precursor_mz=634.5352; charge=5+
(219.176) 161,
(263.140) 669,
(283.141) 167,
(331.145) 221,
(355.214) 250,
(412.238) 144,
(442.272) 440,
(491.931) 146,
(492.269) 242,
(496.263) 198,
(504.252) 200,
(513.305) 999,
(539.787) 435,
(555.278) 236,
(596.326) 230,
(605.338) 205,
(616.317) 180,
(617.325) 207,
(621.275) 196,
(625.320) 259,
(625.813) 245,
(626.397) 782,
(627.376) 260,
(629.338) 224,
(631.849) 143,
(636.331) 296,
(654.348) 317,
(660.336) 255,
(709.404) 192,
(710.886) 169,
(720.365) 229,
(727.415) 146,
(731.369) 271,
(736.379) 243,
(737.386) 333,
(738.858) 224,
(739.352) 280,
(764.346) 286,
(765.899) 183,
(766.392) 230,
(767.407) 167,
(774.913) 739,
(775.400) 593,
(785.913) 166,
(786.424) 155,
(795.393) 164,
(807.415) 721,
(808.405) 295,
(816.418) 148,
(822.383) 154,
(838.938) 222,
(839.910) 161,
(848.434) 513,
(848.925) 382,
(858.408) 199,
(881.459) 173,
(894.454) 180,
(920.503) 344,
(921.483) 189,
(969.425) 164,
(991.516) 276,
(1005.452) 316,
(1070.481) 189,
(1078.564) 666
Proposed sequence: no reliable match
Observed mass: 3167.640 Da

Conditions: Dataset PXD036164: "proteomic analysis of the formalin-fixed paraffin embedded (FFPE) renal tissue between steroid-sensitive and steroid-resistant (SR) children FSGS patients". The sample is from Homo sapiens. Sample details: material: kidney biopsy, formalin-fixed paraffin-embedded; clinical group: focal segmental glomerulosclerosis (children). The protein sample was treated with trypsin for digestion. Spectra from Q Exactive HF, fragmentation method HCD.